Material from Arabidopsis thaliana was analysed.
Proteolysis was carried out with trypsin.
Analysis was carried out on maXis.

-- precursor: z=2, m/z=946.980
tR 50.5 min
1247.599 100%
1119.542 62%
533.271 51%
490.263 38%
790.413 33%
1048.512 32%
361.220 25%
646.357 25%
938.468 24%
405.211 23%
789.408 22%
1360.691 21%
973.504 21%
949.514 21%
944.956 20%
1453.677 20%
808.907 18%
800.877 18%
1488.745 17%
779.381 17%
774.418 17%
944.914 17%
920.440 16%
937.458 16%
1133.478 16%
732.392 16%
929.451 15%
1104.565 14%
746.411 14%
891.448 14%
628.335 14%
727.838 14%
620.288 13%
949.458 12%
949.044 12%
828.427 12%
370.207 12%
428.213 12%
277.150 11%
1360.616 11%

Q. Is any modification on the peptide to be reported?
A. No modifications to list.

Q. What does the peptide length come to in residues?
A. 16 residues in total.

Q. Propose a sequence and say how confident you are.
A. LYQQIQAQMGELESVR
Conf.: 99%

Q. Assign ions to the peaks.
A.
  277.150 b2
  361.220 y3
  370.207 internal-QQI
  405.211 b3
  490.263 y4
  533.271 b4
  628.335 b5-H2O
  646.357 b5
  732.392 y6
  774.418 b6
  789.408 y7
  808.907 y14++
  828.427 b7-NH3
  920.440 y8
  938.468 prec-NH3++
  973.504 b8
  1048.512 y9
  1104.565 b9
  1119.542 y10
  1247.599 y11
  1360.691 y12
  1488.745 y13

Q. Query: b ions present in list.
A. b2, b3, b4, b5, b6, b8 and b9.

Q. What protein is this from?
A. Protein BLISTER (BLI, Q9LIQ9), residues 418 to 433 (not unique: other genes encoding it, 2).

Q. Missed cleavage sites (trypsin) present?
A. No, none.